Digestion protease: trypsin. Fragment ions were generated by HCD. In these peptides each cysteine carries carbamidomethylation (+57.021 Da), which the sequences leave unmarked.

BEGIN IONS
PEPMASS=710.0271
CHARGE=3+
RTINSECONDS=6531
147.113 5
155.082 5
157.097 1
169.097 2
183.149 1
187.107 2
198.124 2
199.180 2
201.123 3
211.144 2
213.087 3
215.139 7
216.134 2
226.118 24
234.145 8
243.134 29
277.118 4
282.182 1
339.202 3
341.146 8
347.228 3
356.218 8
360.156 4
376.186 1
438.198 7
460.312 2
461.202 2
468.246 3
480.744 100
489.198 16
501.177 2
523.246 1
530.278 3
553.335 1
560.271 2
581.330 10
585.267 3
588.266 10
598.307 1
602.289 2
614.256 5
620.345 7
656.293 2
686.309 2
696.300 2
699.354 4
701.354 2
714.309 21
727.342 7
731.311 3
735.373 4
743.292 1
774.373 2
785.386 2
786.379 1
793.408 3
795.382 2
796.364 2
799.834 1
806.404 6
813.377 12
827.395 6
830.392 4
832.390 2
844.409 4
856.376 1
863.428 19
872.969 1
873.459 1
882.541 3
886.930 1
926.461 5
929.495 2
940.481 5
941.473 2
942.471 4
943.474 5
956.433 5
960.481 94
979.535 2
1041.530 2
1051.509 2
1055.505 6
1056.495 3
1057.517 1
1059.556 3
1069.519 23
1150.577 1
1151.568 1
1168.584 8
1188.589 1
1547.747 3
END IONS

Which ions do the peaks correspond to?
147.113: y1
155.082: internal PG
183.149: internal IP-CO
198.124: internal PQ-CO
201.123: internal LS
211.144: internal IP
213.087: internal PD
215.139: a2
216.134: y2-H2O
226.118: internal PQ
234.145: y2
243.134: b2
277.118: internal FE
339.202: internal IPQ
341.146: internal QPD
347.228: y3
356.218: b3
360.156: internal PDF
376.186: internal FEV
438.198: internal PQPD
460.312: y4
468.246: internal EIPQ
480.744: y9^2
489.198: internal PDFE
501.177: internal PGADC
530.278: y10^2
553.335: a5
581.330: b5
585.267: internal PQPDF
588.266: internal PDFEV
614.256: internal PGADCL
620.345: y5
714.309: internal PQPDFE
735.373: y6
774.373: y14^2
793.408: b7
806.404: y7
863.428: y8
886.930: y16^2
940.481: b8
942.471: y9-H2O
943.474: y17^2
960.481: y9
1041.530: y10-H2O
1051.509: b9-H2O
1059.556: y10
1069.519: b9
1150.577: b10-H2O
1151.568: b10-NH3
1168.584: b10
1188.589: y11
1547.747: y14

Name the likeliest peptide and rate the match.
LEIPQPDFEVPGADCLLSK
Estimated confidence: 99%
Alternatives: none